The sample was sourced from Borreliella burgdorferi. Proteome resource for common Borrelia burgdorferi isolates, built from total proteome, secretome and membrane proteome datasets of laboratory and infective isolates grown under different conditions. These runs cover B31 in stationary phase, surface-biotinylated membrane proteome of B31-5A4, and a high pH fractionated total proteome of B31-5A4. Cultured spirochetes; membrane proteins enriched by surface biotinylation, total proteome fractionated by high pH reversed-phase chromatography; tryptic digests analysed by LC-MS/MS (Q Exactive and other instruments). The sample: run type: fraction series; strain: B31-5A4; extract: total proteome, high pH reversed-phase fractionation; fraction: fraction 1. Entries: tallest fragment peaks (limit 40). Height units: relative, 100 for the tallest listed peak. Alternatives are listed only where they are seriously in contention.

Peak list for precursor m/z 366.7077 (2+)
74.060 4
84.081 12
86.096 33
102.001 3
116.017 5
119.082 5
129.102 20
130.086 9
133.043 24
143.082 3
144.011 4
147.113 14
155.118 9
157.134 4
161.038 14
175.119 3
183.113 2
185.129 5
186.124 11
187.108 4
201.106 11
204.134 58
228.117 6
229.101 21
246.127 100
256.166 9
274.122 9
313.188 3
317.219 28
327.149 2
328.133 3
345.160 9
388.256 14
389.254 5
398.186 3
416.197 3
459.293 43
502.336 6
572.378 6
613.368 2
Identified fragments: 147.11: y1 +K; 204.13: y2 +G; 317.22: y3 +I; 388.26: y4 +A; 459.29: y5 +A; 572.38: y6 +I; 274.12: b2 +C[Carbamidomethyl]I; 345.16: b3 +A; 416.20: b4 +A; 129.10: y1-H2O; 130.09: y1-NH3; 186.12: y2-H2O; 187.11: y2-NH3; 327.15: b3-H2O; 398.19: b4-H2O; 133.04: a1; 246.13: a2; 143.08: int(AA); 157.13: int(IA-CO); 185.13: int(IA); 256.17: int(IAA); 313.19: int(AAIG); 84.08: Imm-K-NH3; 86.10: Imm-L/I; 389.25: y4 13C
Candidates, best first:
#1 C[Carbamidomethyl]IAAIGK (99%)
Modified residues: carbamidomethylation on C1; Formula: C31H57N9O9S; Theoretical neutral mass: 731.4000 Da; Error: +1.2 ppm; Explained intensity: 81%; Bond coverage: 6 of 6; Precursor neutral mass: 731.401 Da; Order taken from the database: none